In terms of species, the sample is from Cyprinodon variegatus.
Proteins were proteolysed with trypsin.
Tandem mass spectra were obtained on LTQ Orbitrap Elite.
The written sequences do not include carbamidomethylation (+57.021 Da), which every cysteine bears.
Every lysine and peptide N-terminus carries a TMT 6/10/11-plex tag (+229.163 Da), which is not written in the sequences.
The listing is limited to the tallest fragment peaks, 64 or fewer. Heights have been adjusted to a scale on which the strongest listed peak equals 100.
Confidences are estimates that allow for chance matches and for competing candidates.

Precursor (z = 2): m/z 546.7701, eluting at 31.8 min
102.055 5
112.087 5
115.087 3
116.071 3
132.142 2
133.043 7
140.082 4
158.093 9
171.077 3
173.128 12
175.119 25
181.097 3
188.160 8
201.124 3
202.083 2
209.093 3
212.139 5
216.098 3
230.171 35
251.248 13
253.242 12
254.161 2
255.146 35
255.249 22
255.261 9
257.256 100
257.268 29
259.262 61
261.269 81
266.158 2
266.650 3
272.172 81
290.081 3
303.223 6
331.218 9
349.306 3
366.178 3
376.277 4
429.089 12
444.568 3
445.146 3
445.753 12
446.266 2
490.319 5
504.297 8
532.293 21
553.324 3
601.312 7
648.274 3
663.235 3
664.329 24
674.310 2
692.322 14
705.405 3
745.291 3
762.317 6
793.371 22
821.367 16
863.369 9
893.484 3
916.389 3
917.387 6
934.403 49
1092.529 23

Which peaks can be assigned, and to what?
y2 at 272.172, y2-17 at 255.146, tag ion at 230.171, y1 at 175.119, a4 at 664.329, precursor at 1092.529, a5 at 793.371, b3 at 532.293, b5 at 821.367, b4 at 692.322, y1-17 at 158.093, b1 at 331.218, a3 at 504.297, imm C(cam) at 133.043, a1 at 303.223, y6 at 762.317, imm E at 102.055, imm R-17 at 112.087, y5 at 648.274, y6-17 at 745.291, y2-18 at 254.161, b4-18 at 674.310

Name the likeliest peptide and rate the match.
TNSCEPR
ID confidence: high